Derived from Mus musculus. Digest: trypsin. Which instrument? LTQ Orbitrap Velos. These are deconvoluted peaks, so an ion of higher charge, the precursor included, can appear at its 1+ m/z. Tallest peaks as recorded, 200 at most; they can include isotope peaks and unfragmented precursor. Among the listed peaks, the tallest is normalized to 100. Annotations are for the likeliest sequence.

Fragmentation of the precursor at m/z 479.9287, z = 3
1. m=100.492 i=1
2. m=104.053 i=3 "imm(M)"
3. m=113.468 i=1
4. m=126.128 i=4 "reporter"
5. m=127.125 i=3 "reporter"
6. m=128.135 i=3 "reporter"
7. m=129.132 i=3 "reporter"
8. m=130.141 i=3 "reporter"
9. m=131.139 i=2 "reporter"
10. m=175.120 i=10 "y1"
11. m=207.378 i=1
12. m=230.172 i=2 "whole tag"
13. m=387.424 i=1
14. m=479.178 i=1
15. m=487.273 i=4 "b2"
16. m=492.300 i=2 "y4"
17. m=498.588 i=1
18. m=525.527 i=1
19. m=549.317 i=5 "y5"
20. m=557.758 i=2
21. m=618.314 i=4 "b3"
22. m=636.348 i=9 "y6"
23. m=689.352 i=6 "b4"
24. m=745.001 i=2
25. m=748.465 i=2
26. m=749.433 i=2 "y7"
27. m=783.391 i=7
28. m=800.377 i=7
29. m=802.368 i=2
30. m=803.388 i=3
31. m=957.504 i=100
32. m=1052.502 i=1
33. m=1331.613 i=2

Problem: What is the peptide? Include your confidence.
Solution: (tmt)-EQMAISGGFIR
Confidence: 0.99

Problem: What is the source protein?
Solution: Synaptosomal-associated protein 25 (Snap25, P60879), residues 125 to 135.

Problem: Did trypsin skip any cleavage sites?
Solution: None present.

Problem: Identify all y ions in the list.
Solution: y1, y4, y5, y6 and y7.

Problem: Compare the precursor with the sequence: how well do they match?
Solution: The calculated value is m/z 479.9289, and the resulting error is -0.4 ppm.